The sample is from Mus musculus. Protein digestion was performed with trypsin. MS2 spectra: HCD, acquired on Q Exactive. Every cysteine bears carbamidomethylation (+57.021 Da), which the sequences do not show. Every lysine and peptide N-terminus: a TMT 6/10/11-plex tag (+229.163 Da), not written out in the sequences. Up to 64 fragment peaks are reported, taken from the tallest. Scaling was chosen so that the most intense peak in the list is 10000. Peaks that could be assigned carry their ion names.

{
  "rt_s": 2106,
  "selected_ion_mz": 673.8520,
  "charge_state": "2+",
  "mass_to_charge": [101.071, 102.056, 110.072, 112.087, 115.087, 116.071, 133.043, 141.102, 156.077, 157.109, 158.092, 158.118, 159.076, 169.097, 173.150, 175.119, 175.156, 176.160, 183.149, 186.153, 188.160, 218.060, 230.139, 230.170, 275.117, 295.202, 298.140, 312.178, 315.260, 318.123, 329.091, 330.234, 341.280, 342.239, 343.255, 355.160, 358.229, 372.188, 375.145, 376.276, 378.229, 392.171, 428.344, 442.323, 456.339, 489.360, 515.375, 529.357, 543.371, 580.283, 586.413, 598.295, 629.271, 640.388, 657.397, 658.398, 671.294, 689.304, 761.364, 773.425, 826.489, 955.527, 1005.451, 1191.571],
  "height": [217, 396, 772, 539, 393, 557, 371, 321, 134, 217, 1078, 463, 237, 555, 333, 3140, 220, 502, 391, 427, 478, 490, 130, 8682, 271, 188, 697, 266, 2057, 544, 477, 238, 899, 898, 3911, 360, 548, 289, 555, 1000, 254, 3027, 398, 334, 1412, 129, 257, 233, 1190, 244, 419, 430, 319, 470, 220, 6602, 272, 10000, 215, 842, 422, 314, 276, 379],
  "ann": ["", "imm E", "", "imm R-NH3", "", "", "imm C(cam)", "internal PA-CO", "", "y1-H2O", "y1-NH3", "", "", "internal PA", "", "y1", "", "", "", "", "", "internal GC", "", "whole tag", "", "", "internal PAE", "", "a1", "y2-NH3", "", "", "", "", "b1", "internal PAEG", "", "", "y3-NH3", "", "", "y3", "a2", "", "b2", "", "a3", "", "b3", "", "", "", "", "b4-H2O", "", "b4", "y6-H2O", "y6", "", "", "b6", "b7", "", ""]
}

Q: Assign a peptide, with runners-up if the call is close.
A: LLSDPAEGCR (very high)

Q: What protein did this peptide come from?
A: Dynein axonemal assembly factor 5 (Dnaaf5, B9EJR8), residues 82 to 91.

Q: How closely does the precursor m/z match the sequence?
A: The calculated m/z equals 673.8504; accordingly, the error equals +2.3 ppm.